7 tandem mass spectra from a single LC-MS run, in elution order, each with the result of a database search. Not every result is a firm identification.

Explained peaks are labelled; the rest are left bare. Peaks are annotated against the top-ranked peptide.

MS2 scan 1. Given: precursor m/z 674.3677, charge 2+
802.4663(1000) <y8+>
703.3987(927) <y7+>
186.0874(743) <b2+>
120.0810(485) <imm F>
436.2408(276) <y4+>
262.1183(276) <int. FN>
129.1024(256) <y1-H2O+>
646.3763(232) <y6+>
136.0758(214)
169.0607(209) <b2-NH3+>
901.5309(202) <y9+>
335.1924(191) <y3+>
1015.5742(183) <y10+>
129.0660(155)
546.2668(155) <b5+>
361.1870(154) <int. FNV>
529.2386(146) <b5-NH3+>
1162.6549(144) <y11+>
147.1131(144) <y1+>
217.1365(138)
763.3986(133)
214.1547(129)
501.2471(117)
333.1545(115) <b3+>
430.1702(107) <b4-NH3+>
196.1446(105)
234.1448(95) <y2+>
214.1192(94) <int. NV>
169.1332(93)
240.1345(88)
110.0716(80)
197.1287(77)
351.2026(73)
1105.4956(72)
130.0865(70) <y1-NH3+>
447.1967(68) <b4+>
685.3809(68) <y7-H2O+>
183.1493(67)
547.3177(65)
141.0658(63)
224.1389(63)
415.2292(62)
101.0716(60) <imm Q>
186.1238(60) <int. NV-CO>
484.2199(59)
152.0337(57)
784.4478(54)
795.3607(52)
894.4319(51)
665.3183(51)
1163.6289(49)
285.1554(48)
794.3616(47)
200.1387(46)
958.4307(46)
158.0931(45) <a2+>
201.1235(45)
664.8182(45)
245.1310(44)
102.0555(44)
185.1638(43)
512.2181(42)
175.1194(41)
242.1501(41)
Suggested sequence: GQFNVVGPITTSK - very strong
Error: +1.1 ppm | Neutral mass: 1346.721 Da

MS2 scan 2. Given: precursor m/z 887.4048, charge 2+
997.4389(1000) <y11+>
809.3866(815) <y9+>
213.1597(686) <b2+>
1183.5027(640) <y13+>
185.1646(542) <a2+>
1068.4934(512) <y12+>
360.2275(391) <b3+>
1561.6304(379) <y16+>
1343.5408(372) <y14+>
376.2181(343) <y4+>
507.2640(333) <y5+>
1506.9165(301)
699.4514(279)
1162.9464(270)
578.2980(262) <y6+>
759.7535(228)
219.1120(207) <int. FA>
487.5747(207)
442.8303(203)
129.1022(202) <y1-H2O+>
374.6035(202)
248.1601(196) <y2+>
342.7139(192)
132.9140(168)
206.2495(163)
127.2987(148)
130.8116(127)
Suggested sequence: IVFAC[Carbamidomethyl]DAGMGSSAMGATK - very strong
Error: +3.1 ppm | Neutral mass: 1772.795 Da

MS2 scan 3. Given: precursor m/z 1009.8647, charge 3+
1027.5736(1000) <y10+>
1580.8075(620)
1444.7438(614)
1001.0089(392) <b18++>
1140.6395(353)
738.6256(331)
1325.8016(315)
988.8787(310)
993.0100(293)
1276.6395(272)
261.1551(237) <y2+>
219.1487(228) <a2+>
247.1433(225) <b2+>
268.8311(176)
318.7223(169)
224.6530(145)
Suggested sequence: FVVHESGKQEDM[Oxidation]VSLGKLPSGGELLINK - weak
Neutral mass: 3026.572 Da

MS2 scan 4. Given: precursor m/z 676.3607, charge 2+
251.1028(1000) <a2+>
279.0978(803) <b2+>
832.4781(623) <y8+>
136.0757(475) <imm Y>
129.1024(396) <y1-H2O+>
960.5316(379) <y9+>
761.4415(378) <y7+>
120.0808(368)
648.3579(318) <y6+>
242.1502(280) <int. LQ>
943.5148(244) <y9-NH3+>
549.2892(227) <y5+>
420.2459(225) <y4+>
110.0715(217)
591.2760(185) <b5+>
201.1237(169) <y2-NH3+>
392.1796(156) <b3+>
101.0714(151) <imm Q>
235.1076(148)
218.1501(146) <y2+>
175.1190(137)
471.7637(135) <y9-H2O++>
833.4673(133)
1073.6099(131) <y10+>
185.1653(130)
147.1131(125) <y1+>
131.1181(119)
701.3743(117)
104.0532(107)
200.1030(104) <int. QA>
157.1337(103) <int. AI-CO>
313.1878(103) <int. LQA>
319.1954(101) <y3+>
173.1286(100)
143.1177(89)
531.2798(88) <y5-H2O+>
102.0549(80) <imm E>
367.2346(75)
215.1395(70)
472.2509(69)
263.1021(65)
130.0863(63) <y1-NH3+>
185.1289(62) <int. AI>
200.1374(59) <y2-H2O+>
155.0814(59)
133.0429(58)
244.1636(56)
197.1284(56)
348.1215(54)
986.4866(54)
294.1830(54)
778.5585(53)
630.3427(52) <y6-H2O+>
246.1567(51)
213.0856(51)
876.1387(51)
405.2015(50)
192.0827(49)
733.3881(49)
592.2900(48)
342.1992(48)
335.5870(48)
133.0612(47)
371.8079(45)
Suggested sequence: DYLQAIVETTAK - very strong
Error: +2.8 ppm | Neutral mass: 1350.707 Da

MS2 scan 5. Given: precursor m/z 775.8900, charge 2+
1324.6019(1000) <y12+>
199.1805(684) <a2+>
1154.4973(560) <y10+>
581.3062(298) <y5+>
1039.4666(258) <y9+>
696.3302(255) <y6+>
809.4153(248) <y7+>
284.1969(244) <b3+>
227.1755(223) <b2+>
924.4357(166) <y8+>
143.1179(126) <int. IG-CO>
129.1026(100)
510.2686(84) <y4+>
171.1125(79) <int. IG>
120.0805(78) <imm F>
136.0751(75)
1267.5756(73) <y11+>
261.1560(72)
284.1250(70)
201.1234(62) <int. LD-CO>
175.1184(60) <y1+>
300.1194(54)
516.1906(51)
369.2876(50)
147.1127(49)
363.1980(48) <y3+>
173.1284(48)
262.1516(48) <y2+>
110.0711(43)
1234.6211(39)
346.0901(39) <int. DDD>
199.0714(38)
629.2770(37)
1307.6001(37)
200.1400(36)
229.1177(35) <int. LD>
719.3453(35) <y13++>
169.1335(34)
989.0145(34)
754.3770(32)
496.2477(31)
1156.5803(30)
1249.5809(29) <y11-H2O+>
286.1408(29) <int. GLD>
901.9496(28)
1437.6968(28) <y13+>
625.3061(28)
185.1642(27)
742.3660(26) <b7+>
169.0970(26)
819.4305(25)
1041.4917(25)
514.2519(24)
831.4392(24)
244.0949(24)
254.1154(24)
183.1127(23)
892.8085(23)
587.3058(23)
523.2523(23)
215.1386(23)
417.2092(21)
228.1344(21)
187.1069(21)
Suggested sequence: LIGLDDDIDAFTSR - very strong
Error: +2.0 ppm | Neutral mass: 1549.765 Da

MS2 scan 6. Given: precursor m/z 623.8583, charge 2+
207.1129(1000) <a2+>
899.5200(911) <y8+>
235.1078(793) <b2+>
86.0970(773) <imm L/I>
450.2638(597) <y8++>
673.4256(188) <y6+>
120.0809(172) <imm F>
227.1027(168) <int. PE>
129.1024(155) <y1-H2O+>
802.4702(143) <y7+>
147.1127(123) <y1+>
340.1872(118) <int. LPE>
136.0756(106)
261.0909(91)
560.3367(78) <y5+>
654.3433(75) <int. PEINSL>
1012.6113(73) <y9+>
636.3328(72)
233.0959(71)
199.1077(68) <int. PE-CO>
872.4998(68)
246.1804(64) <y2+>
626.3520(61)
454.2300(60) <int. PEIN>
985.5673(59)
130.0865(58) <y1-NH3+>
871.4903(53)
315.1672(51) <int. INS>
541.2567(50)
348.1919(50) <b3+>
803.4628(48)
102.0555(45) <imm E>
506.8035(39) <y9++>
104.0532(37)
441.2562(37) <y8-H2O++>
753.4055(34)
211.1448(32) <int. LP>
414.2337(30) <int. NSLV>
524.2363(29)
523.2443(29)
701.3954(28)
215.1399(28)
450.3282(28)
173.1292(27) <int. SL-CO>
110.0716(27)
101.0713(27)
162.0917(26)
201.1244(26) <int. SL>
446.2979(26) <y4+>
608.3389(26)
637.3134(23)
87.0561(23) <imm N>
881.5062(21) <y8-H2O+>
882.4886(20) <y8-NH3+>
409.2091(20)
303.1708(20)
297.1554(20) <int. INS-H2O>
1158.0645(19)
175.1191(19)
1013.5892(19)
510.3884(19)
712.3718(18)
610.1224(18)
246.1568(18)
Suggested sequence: SFLPEINSLVK - very strong
Error: +4.1 ppm | Neutral mass: 1245.702 Da

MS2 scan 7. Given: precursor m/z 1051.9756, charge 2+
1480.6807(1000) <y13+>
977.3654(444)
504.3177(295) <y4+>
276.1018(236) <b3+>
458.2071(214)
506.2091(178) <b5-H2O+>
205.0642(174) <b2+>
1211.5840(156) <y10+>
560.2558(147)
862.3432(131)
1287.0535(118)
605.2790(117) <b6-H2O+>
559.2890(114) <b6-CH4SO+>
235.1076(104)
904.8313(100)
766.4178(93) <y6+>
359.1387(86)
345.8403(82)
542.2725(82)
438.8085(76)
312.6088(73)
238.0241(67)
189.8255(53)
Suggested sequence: M[Oxidation]GAFTVPGDGC[Carbamidomethyl]IDFDPIFK - strong
Error: -5.8 ppm | Neutral mass: 2101.937 Da

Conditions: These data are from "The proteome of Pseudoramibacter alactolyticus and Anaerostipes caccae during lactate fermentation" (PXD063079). The study's record names Anaerostipes caccae and Pseudoramibacter alactolyticus. Mid-exponential cell pellets lysed by bead beating in deoxycholate/B-PER, TCA precipitation, reduction/alkylation, trypsin digestion, C18 tip cleanup; label-free nanoLC-MS/MS on Q Exactive, C18, positive mode, Top10 DDA. Sample conditions: material: cells; time: mid-exponential phase. Digest: trypsin. The spectra come from Q Exactive, and fragmentation was by HCD.